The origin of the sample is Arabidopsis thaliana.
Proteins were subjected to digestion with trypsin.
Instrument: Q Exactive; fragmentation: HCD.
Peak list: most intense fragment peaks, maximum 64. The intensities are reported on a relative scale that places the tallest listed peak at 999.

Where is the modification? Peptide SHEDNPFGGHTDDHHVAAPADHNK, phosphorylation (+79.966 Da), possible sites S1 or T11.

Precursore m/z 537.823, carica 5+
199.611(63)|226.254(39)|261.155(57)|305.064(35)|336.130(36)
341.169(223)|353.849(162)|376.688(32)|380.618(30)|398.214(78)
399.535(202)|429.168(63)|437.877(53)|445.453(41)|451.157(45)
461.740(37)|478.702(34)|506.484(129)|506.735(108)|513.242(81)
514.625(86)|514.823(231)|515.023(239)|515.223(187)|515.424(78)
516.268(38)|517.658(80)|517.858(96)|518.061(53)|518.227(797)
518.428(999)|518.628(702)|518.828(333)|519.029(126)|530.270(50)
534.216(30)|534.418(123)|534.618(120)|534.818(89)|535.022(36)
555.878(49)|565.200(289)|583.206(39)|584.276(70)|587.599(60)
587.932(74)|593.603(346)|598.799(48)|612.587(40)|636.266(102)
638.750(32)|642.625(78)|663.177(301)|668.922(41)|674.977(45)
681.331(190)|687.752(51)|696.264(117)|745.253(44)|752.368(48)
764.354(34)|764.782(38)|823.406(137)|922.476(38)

It is S1, and not T11, that fits y17 3+ at 593.603, y18 3+ at 642.625 and b5 at 663.177. The modification lies on S1, hence S[+79.9663]HEDNPFGGHTDDHHVAAPADHNK.

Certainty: 99%
Peak identities: 518.428 = parent-H3PO4 5+ isotope, 518.227 = parent-H3PO4 5+, 518.628 = parent-H3PO4 5+ 2nd isotope, 593.603 = y17 3+, 518.828 = parent-H3PO4 5+ 3rd isotope, 663.177 = b5, 565.200 = b5-H3PO4, 341.169 = y6 2+, 399.535 = y11 3+, 681.331 = y6, 353.849 = y10 3+, 823.406 = y8, 534.418 = parent-NH3 5+, 534.618 = parent-NH3 5+ isotope, 696.264 = b13-H3PO4 2+, 534.818 = parent-NH3 5+ 2nd isotope, 513.242 = y4, 642.625 = y18 3+, 398.214 = y3, 584.276 = y5, 199.611 = y3 2+, 261.155 = y2, 437.877 = y12 3+, 530.270 = y10 2+, 598.799 = y11 2+, 752.368 = y7, 451.157 = b4-H3PO4, 674.977 = y19 3+, 745.253 = b13 2+, 668.922 = b18 3+, 922.476 = y9, 461.740 = y9 2+, 535.022 = parent-NH3 5+ 3rd isotope, 336.130 = b3-H3PO4, 305.064 = b2, 764.354 = y14 2+, 638.750 = b12-H3PO4 2+, 376.688 = y7 2+, 534.216 = parent-H2O 5+, 380.618 = b6 2+